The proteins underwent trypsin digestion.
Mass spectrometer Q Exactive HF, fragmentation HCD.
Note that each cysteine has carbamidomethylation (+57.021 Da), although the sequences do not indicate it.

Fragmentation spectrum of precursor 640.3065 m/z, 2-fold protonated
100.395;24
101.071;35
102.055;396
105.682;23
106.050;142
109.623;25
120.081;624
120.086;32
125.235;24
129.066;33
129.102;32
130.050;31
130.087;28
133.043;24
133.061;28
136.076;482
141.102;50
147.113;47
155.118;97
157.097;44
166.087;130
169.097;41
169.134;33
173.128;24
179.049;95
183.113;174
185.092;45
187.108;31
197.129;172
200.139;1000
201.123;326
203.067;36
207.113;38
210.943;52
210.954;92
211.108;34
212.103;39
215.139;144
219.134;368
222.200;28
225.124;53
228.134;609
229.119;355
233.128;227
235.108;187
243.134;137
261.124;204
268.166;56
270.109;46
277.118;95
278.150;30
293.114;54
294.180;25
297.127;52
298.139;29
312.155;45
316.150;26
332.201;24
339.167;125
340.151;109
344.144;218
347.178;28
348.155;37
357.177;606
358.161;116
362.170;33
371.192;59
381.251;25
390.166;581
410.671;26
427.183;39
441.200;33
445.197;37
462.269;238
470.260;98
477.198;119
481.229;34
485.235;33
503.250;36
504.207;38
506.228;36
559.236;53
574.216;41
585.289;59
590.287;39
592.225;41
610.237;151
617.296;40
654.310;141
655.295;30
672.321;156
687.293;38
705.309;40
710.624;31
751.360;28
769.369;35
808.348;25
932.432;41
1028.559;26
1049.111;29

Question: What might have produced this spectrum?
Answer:
1) NIEIDSPYEIS (confidence 99%)

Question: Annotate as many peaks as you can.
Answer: 106.050: y1 +S, 219.134: y2 +I, 228.134: b2 +NI, 357.177: b3 +E, 470.260: b4 +I, 585.289: b5 +D, 672.321: b6 +S, 769.369: b7 +P, 932.432: b8 +Y, 201.123: y2-H2O, 590.287: y5-H2O, 211.108: b2-NH3, 339.167: b3-H2O, 340.151: b3-NH3, 654.310: b6-H2O, 655.295: b6-NH3, 751.360: b7-H2O, 200.139: a2, 298.139: IDS-H2O internal, 316.150: IDS internal, 348.155: SPY internal, 358.161: EID internal, 390.166: PYE internal, 477.198: SPYE internal, 503.250: PYEI internal, 102.055: E immonium, 136.076: Y immonium

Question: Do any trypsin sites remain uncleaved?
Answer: Missed sites: 0.

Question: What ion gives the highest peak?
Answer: The ion a2 gives the peak at m/z 200.139; it corresponds to the first 2 residues (NI), charge 1+, minus CO.

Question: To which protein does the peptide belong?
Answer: Dolichyl-diphosphooligosaccharide--protein glycosyltransferase subunit 1 (RPN1, P04843), residues 380 to 390.

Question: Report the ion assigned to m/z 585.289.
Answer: You are looking at b5 at m/z 585.289, which corresponds to the first 5 residues (NIEID), charge 1+.